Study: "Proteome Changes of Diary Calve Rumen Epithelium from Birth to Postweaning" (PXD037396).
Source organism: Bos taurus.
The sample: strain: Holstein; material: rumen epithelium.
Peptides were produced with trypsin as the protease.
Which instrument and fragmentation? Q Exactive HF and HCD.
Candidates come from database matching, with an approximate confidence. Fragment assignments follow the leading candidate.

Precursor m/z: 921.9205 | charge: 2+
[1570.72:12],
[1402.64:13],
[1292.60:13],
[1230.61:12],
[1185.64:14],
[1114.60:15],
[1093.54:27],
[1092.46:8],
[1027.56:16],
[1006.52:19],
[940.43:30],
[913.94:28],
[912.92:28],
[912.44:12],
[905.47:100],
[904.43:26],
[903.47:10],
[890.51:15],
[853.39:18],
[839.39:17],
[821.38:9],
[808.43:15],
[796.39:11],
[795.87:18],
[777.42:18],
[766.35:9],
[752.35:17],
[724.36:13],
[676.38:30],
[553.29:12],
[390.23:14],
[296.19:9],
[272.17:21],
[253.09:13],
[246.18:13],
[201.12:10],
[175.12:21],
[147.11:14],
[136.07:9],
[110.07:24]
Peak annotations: {"imm H": 110.07, "imm Y": 136.07, "y1": 175.12, "b2": 253.09, "y6": 676.38, "y7": 777.42, "y14^2+": 795.87, "y15^2+": 853.39, "y8": 890.51, "prec-H2O^2+": 912.92, "y9": 1027.56, "y10": 1114.60, "y11": 1185.64}
Assignment: HN[+0.9840]NC[+57.0215]MASHLTPAVYAR, probability 98%
Calculated mass: 1841.8301 Da
Observed mass: 1841.826 Da